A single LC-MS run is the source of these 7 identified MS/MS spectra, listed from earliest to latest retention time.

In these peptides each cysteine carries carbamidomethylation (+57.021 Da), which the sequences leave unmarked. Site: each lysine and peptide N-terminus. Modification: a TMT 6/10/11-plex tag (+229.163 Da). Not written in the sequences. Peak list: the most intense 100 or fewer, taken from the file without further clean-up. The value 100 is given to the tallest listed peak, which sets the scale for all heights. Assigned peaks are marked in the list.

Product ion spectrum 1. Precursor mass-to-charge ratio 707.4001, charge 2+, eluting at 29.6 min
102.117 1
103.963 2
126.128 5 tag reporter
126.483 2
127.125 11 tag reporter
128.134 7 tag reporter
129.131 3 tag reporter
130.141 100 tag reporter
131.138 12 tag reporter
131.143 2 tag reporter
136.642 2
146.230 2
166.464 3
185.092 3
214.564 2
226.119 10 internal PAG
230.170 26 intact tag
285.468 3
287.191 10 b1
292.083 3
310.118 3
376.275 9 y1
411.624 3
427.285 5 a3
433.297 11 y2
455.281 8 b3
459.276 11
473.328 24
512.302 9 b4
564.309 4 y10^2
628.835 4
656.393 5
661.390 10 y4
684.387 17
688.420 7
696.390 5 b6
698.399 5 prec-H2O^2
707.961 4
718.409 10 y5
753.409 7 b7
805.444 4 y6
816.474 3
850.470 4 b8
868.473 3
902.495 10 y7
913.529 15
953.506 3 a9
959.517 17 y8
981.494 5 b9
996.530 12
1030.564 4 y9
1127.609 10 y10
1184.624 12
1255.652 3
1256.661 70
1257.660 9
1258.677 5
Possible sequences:
1. GPAGPSGPMGK	very strong, 99%
Precursor error: +0.3 ppm; Intensity explained: 59%; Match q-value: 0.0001

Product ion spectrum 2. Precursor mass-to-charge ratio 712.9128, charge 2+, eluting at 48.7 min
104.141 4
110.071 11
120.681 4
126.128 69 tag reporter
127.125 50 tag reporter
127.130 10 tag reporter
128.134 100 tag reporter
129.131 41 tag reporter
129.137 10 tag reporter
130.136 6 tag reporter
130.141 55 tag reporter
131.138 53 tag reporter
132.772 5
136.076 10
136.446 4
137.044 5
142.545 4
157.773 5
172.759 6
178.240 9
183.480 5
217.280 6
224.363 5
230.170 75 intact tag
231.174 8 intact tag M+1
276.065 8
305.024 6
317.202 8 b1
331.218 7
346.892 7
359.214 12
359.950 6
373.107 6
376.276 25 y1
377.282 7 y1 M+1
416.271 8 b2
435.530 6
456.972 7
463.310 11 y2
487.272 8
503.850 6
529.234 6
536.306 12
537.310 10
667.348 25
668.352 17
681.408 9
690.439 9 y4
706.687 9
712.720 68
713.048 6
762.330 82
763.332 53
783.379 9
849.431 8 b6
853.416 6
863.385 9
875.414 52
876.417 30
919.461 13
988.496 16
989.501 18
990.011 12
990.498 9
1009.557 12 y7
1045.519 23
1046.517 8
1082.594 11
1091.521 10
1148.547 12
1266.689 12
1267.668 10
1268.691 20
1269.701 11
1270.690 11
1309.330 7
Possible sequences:
1. SVSTMNLSK	strong, 90%
Precursor error: +0.0 ppm; Intensity explained: 42%; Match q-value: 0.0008

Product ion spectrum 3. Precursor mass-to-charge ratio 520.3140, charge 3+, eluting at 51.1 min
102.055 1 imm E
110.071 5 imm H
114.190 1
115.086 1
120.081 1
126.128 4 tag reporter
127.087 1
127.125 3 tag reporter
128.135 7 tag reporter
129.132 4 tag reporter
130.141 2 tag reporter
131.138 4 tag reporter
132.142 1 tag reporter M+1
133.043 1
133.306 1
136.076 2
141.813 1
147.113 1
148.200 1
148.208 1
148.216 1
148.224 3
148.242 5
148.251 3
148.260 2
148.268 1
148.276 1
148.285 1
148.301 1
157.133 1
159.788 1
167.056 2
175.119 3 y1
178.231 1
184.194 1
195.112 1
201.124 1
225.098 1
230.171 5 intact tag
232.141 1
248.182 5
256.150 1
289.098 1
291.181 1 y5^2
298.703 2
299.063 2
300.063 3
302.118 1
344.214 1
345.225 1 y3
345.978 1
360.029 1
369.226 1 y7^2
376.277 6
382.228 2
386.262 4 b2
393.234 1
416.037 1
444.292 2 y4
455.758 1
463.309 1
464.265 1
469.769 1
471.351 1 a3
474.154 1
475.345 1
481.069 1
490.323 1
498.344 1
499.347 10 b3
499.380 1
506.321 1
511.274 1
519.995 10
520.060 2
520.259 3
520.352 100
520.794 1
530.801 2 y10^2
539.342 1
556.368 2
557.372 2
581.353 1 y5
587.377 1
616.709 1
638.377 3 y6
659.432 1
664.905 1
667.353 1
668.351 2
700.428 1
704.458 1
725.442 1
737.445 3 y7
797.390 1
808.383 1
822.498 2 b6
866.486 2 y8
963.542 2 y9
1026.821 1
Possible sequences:
1. GVIPPEVGHVAVR	very strong, 99%
Precursor error: +0.5 ppm; Intensity explained: 26%; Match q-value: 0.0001

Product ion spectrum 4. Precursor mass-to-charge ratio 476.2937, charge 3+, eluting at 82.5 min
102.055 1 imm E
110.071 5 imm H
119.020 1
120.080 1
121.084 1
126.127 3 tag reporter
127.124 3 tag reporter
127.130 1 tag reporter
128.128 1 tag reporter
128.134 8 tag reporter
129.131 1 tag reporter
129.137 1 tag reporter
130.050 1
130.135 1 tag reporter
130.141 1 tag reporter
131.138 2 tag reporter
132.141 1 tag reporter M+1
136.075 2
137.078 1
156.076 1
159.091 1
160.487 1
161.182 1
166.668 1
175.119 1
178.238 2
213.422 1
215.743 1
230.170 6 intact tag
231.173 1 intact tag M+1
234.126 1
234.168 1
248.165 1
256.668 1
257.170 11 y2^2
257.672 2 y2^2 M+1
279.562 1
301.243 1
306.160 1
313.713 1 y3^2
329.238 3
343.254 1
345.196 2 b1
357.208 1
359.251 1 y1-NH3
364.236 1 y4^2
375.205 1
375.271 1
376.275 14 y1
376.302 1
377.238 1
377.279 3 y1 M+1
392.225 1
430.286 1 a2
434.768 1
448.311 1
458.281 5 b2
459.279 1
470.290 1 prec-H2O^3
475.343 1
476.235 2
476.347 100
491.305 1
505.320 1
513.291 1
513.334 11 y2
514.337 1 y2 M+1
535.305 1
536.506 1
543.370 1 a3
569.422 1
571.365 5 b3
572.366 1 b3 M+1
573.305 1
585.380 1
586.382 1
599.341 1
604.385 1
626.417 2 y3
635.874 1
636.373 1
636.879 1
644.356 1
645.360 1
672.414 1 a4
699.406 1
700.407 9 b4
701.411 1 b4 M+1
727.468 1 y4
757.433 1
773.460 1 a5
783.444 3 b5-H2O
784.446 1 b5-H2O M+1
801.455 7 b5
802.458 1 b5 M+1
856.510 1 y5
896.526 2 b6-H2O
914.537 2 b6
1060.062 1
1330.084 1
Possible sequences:
1. DILETLHK	very strong, 99%
Precursor error: -0.3 ppm; Intensity explained: 47%; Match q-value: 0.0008

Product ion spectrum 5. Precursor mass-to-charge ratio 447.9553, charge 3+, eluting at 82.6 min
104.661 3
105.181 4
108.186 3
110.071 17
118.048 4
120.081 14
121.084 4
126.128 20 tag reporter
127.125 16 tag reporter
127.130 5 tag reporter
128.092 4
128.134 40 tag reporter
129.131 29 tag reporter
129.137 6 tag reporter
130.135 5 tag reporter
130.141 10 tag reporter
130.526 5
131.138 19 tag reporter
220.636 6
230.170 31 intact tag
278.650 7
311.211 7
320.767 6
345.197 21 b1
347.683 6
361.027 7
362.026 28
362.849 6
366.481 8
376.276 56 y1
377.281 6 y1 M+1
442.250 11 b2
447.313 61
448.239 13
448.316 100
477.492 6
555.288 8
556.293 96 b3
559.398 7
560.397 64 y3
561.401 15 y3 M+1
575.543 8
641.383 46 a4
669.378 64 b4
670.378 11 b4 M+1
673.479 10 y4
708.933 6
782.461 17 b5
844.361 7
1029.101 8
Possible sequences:
1. DPNIIIAK	very strong, 99%
Precursor error: +0.5 ppm; Intensity explained: 62%; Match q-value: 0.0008

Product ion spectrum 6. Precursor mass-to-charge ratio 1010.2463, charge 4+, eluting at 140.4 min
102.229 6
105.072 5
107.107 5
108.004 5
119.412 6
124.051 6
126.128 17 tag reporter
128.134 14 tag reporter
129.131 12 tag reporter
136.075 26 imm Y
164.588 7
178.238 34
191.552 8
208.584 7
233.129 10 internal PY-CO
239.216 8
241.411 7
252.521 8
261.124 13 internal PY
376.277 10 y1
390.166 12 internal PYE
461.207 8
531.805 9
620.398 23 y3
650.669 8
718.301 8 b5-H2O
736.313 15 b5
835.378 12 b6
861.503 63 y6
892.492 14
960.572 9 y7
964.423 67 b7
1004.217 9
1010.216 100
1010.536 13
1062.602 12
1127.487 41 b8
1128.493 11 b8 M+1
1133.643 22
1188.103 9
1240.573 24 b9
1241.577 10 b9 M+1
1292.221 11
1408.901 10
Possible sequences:
1. DGSCSVEYIPYEAGTYSLNVTYGGHQVPGSPFK	strong, 90%
Precursor error: +0.1 ppm; Intensity explained: 54%; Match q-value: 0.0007

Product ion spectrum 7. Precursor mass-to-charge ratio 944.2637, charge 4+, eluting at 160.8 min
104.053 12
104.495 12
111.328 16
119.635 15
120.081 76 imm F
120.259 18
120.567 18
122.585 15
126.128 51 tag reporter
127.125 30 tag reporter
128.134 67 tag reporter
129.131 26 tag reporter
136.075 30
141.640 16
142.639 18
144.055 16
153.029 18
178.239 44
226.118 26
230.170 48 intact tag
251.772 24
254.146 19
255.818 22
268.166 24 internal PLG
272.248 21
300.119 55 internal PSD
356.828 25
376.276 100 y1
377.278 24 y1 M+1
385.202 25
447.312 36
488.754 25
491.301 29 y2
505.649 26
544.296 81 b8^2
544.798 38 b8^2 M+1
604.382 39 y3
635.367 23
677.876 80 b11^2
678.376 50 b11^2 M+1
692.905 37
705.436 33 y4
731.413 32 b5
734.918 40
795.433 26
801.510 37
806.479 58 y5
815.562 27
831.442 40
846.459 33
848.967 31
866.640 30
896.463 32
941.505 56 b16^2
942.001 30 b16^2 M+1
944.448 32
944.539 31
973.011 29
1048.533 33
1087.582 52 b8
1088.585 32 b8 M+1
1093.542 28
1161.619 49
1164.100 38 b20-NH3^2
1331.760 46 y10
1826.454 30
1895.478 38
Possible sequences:
1. GHHVAQLDPLGILDADLDSFVPSDLITTIDK	strong, 90%
Precursor error: -1.0 ppm; Intensity explained: 52%; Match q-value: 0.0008

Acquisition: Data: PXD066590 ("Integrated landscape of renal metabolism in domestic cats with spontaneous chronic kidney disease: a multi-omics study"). Taxon: Felis catus. Sample details: material: kidney medulla. Proteins were digested with trypsin. The instrument used was Orbitrap Fusion Lumos.